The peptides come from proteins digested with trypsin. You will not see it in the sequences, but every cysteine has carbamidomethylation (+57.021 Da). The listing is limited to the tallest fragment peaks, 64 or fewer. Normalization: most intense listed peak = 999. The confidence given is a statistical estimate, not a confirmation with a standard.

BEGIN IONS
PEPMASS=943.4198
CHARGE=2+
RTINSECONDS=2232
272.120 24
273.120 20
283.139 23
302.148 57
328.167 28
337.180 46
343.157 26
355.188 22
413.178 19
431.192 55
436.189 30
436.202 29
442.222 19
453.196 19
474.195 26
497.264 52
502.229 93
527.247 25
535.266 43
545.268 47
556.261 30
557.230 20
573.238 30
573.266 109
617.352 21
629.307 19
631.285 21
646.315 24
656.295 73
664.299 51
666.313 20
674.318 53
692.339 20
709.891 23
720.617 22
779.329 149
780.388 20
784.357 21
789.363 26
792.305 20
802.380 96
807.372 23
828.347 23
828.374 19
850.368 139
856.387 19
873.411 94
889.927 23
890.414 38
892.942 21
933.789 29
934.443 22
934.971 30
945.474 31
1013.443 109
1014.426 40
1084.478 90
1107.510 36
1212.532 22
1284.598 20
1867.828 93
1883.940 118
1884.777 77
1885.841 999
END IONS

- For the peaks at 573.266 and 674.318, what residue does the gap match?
  A gap of 101.052 fits threonine (T), residue mass 101.048.

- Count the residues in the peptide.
  17 residues in total.

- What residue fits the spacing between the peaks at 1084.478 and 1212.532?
  It works out to 128.054, which fits glutamine (Q) (residue mass 128.059).

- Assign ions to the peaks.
  436.202 (y3), 535.266 (y4), 664.299 (y5), 779.329 (y6), 850.368 (y7), 1013.443 (y8), 1084.478 (y9), 1212.532 (y10), 828.374 (y15 2+), 302.148 (b3), 431.192 (b4), 502.229 (b5), 573.266 (b6), 674.318 (b7), 802.380 (b8), 873.411 (b9), 1107.510 (b11), 413.178 (b4-H2O), 656.295 (b7-H2O), 784.357 (b8-H2O), 856.387 (b9-NH3), 1885.841 (prec)

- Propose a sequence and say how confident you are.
  VMAEAATQAYADEVCTR (99%)